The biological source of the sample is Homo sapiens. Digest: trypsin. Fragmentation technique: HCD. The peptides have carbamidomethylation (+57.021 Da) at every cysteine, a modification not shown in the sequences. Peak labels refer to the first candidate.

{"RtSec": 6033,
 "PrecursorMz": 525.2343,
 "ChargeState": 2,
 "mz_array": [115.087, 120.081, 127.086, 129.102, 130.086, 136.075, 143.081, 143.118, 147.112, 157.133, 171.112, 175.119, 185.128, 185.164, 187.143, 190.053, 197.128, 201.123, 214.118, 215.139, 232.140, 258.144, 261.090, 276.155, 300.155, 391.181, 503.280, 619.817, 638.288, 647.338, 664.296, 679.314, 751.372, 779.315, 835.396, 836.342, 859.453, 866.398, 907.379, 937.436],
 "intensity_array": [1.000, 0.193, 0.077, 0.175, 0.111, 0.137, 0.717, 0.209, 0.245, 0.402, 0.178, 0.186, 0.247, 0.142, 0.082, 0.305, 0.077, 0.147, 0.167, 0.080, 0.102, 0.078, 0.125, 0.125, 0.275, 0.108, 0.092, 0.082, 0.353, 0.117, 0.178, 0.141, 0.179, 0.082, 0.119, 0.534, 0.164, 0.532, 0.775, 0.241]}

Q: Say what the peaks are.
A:
115.087  a1
129.102  y1-H2O
130.086  y1-NH3
143.081  b1
147.112  y1
214.118  b2
258.144  y2-H2O
276.155  y2
391.181  y3
664.296  y5
779.315  y6
836.342  y7
907.379  y8

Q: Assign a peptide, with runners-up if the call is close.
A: (+43.01)-VAGDCLDEK
Estimated probability: 99%

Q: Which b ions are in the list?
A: b1 and b2.